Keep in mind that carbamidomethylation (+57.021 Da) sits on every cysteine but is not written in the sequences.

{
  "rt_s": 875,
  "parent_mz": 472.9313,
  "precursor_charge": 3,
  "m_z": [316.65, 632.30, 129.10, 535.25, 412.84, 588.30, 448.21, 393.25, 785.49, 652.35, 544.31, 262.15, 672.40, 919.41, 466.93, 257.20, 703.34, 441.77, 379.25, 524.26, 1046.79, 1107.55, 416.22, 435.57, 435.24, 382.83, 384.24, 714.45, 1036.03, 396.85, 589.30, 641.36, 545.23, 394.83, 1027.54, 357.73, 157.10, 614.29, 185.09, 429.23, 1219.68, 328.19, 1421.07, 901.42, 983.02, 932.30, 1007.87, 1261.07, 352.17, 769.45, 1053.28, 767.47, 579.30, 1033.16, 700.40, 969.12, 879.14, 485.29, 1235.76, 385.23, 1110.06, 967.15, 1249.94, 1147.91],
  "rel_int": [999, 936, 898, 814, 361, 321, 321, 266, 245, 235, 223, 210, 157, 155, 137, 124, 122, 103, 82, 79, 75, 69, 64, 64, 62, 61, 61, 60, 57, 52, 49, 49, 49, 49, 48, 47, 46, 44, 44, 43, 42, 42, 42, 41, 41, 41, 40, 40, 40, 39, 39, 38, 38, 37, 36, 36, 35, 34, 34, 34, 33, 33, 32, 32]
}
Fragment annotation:
* 157.10 = PS-CO internal
* 185.09 = PS internal
* 257.20 = KK internal
* 262.15 = y2+
* 316.65 = y6++
* 352.17 = y7++
* 357.73 = b6++
* 384.24 = b7-H2O++
* 393.25 = b7++
* 416.22 = KSEA internal
* 435.24 = y12+++
* 435.57 = y12+++ isotope
* 441.77 = b8++
* 448.21 = y4+
* 466.93 = prec-H2O+++
* 485.29 = b9++
* 524.26 = y10++
* 535.25 = y5+
* 579.30 = y11-H2O++
* 588.30 = y11++
* 614.29 = y6-H2O+
* 632.30 = y6+
* 652.35 = y12++
* 703.34 = y7+
* 714.45 = b6+
* 767.47 = b7-H2O+
* 785.49 = b7+
* 919.41 = y9+
Possible sequences: {"LKKKSEAPSGESR": "very high, 99%"}
Modified residues: none; Chemical formula: C59H105N19O21; Precursor mass error: -0.8 ppm; Matched intensity: 65%; Bond coverage: 9 of 12

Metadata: The sample originates from Homo sapiens. Fragmentation: HCD.